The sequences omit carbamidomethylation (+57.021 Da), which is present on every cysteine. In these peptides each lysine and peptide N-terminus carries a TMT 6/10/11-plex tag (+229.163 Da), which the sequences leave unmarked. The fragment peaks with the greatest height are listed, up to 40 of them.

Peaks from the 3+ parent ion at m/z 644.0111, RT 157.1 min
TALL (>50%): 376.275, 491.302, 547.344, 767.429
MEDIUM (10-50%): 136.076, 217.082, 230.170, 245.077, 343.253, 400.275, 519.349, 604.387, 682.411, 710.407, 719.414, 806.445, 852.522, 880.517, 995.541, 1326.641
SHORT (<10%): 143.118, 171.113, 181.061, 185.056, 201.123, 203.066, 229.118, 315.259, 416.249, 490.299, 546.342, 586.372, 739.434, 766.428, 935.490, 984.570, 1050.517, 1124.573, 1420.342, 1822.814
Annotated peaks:
m/z 376.28: y(1) +K
m/z 491.30: y(2) +D
m/z 604.39: y(3) +L
m/z 719.41: y(4) +D
m/z 806.45: y(5) +S
m/z 935.49: y(6) +E
m/z 1050.52: y(7) +D
m/z 343.25: b(1) +L
m/z 400.28: b(2) +G
m/z 547.34: b(3) +F
m/z 710.41: b(4) +Y
m/z 767.43: b(5) +G
m/z 880.52: b(6) +L
m/z 995.54: b(7) +D
m/z 1124.57: b(8) +E
m/z 1326.64: b(10) +SD
m/z 586.37: y(3)-H2O
m/z 315.26: a(1)
m/z 519.35: a(3)
m/z 682.41: a(4)
m/z 739.43: a(5)
m/z 852.52: a(6)
m/z 143.12: internal GL-CO
m/z 171.11: internal GL
m/z 185.06: internal SD-H2O
m/z 201.12: internal LD-CO
m/z 203.07: internal SD
m/z 217.08: internal ES
m/z 229.12: internal LD
m/z 245.08: internal DE
m/z 136.08: immonium Y
m/z 230.17: intact tag
Assignment: LGFYGLDESDLDK
Chance of being right: 0.99
Molecular formula: C82[13C]8H138N16[15N]2O28 | Calculated monoisotopic mass: 1929.0137 Da | Matched intensity: 96% | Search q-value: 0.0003 | From protein: 2-oxoglutarate dehydrogenase complex component E1 (OGDH, Q02218) | Protein positions: 172-184 | Measured neutral mass: 1929.011 Da

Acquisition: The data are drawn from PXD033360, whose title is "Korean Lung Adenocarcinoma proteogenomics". Source organism: Homo sapiens. Digestion of the proteins employed trypsin. The spectra come from Q Exactive, and fragmentation was by HCD.